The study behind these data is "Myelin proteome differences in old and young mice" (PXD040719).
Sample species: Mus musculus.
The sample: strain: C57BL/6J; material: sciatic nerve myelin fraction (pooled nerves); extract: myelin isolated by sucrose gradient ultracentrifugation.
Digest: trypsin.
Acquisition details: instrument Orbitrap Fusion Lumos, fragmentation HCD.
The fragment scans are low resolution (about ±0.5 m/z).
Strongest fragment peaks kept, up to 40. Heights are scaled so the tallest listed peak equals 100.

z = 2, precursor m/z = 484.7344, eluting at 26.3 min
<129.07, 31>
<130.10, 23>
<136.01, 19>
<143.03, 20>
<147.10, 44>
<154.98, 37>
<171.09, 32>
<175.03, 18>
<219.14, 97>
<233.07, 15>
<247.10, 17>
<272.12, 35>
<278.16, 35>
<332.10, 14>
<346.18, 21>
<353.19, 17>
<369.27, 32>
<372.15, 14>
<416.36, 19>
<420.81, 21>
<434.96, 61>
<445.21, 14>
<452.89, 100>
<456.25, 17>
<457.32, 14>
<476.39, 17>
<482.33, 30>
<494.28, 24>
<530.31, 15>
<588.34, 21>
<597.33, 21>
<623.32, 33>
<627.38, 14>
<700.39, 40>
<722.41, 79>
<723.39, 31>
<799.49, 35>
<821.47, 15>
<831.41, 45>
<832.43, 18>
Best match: M(ox)VVECIMK, 99%
Cleavages seen: 6 of 7
Order taken from the database: C5-I6
Marked peaks: 129.07 is y1-H2O; 147.10 is y1; 219.14 is a2; 247.10 is b2; 278.16 is y2; 346.18 is b3; 494.28 is y4; 623.32 is y5; 722.41 is y6; 723.39 is y6 M+1; 821.47 is y7